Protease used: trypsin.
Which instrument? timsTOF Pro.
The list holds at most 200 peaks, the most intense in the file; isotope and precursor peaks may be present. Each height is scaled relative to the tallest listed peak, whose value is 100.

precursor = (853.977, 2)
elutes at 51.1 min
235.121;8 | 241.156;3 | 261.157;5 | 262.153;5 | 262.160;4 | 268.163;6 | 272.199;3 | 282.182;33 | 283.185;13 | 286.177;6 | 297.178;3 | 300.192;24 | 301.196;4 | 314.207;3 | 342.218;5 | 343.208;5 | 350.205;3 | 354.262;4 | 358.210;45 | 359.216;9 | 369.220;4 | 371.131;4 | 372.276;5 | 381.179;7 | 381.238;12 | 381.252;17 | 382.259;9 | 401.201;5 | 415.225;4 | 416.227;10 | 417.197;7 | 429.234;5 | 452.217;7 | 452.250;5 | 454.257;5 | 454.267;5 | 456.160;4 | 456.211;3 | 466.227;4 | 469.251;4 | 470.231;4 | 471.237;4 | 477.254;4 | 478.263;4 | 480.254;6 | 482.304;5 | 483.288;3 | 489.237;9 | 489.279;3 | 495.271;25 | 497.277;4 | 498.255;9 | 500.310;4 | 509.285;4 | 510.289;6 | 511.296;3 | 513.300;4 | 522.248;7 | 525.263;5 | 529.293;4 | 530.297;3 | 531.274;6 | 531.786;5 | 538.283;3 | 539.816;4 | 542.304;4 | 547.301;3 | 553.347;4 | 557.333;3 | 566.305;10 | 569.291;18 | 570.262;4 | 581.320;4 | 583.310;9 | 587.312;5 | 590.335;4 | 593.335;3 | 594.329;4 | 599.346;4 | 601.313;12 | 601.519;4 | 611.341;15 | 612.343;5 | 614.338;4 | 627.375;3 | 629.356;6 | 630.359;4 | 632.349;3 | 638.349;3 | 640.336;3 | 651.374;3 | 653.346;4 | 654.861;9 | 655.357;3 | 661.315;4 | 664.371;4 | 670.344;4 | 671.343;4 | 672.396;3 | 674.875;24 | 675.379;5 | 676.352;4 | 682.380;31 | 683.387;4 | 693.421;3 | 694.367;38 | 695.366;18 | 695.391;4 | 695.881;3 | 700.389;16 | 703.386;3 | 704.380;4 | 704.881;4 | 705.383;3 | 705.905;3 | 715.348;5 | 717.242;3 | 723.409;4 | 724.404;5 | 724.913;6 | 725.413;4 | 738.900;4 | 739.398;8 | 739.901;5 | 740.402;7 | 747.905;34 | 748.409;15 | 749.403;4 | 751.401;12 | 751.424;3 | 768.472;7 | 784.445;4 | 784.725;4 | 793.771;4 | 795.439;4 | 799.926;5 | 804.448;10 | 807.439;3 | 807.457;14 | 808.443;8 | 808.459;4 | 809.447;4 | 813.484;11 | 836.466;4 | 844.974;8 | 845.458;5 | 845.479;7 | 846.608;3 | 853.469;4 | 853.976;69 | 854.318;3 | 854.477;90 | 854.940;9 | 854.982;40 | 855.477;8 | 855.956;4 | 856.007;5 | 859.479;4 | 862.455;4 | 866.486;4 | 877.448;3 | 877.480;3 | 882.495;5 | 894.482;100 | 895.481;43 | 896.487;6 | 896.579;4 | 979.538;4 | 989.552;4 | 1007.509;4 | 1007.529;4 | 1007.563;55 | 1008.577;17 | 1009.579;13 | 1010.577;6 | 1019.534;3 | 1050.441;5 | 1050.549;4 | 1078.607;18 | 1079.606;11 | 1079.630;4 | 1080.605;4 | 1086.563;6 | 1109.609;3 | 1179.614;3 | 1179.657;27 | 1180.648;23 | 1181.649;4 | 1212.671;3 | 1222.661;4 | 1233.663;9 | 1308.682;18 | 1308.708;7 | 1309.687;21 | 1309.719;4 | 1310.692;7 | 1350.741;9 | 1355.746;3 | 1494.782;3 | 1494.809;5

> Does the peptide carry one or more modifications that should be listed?
No, none to report.

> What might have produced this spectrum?
1. VLSVETALSIQAHPNK, 0.99

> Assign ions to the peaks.
ion	m/z
internal-HP	235.121
y2	261.157
a3	272.199
b3-H2O	282.182
b3-H2O isotope	283.185
internal-TAL	286.177
b3	300.192
b3 isotope	301.196
internal-LSI	314.207
y3	358.210
y3 isotope	359.216
b4-H2O	381.252
b4-H2O isotope	382.259
internal-SVET	417.197
internal-LSVE	429.234
y4	495.271
b5-H2O	510.289
b5-H2O isotope	511.296
y10(2+)	539.816
y5	566.305
y11-H2O(2+)	581.320
y11(2+)	590.335
b6-H2O	611.341
b6-H2O isotope	612.343
b6	629.356
b6 isotope	630.359
y12(2+)	654.861
a7	672.396
b7-H2O	682.380
b7-H2O isotope	683.387
y6	694.367
y6 isotope	695.366
y13-H2O(2+)	695.391
y13-NH3(2+)	695.881
b7	700.389
y13(2+)	704.380
y13(2+) isotope	704.881
y13(2+) 2nd isotope	705.383
y14-H2O(2+)	738.900
y14-NH3(2+)	739.398
y14-NH3(2+) isotope	739.901
y14-NH3(2+) 2nd isotope	740.402
y14(2+)	747.905
y14(2+) isotope	748.409
y15-H2O(2+)	795.439
y15(2+)	804.448
y7	807.457
y7 isotope	808.459
b8	813.484
prec-H2O(2+)	844.974
prec-NH3(2+)	845.458
prec-H2O(2+) isotope	845.479
prec(2+)	853.976
prec(2+) isotope	854.477
prec(2+) 2nd isotope	854.982
prec(2+) 3rd isotope	855.477
y8-NH3	877.448
b9-H2O	882.495
y8	894.482
y8 isotope	895.481
y8 2nd isotope	896.487
y9-H2O	989.552
y9	1007.563
y10	1078.607
y10 isotope	1079.606
y10 2nd isotope	1080.605
y11	1179.657
b12	1212.671
y12	1308.682
y12 isotope	1309.687
y12 2nd isotope	1310.692
y14	1494.809

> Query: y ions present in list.
y2, y3, y4, y5, y6, y7, y8, y9, y10, y11, y12, y13, y14 and y15.

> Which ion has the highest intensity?
Peak at m/z 894.482, assigned y8: the last 8 residues (SIQAHPNK), charge 1+.

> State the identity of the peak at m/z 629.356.
m/z 629.356, ion b6, the first 6 residues (VLSVET), charge 1+.